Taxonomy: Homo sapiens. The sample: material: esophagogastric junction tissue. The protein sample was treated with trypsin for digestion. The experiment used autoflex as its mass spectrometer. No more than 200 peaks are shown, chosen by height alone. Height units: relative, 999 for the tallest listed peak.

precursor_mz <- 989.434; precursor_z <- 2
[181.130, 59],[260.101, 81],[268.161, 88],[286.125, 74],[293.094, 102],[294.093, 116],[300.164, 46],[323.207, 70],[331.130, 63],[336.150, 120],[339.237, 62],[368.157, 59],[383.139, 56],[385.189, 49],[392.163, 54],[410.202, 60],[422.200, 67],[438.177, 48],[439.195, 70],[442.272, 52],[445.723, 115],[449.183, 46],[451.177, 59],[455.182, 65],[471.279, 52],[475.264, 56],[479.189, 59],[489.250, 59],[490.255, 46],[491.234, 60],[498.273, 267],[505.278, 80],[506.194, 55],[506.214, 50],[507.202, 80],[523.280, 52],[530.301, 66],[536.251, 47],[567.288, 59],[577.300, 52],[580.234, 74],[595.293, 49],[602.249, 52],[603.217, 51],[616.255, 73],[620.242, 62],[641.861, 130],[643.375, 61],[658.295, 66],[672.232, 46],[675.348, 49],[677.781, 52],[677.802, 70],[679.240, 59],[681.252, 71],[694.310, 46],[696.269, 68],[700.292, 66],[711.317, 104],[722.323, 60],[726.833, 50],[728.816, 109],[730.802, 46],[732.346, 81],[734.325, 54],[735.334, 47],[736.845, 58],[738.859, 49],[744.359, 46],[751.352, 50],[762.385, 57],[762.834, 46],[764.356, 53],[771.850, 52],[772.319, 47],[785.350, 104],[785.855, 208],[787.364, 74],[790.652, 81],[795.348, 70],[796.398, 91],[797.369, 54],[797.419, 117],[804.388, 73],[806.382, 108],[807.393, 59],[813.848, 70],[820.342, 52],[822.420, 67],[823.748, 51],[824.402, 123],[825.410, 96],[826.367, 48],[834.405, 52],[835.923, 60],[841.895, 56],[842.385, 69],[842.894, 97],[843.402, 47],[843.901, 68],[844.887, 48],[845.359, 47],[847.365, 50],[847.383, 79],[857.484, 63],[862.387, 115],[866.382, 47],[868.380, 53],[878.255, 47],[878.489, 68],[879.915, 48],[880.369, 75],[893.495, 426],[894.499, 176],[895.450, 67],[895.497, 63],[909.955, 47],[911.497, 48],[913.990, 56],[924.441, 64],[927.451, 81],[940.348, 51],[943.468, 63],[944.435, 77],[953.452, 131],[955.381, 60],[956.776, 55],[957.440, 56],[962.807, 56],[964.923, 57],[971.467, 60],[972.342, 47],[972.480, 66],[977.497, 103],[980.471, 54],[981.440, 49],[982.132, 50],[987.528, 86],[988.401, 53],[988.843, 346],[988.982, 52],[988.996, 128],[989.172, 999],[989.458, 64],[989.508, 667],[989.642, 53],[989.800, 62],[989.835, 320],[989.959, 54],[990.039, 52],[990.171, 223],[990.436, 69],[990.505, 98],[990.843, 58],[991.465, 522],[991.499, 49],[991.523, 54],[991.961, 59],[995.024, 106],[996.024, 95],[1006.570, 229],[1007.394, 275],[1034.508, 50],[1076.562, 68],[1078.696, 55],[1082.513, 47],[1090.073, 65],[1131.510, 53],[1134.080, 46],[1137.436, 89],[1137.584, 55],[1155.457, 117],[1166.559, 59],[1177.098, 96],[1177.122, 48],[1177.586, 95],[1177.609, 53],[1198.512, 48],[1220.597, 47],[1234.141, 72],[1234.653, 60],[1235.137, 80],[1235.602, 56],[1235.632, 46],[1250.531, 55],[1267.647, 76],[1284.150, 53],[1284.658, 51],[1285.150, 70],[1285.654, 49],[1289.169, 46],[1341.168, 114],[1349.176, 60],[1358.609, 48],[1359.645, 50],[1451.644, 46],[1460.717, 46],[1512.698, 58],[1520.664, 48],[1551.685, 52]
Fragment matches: [(293.094, "y2"), (336.150, "b3"), (392.163, "y3"), (449.183, "b4-18"), (506.194, "y4"), (603.217, "y5-17"), (620.242, "y5"), (711.317, "b6"), (796.398, "a7"), (806.382, "b7-18"), (824.402, "b7"), (825.410, "b7 M+1"), (847.383, "y7"), (943.468, "a8"), (953.452, "b8-18"), (971.467, "b8"), (1007.394, "y8"), (1131.510, "b9"), (1137.436, "y9-17"), (1250.531, "y10-17"), (1358.609, "b11")]
Rank 1: FSTMPFLFC[+57.0215]NINNVC[+57.0215]N
Estimated confidence: probable, 85%
Not ruled out: something unlisted (unlikely, 15%)
Modifications: carbamidomethylation on C9 and carbamidomethylation on C15; Molecular formula: C87H128N22O25S3; Share of listed intensity explained: 11%; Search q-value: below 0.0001; Source protein: Collagen alpha-1(IV) chain (COL4A1, P02462); Protein positions: 1497-1512; Taxon: Homo sapiens; Observed mass: 1976.853 Da; Cleavage: one end was not made by the enzyme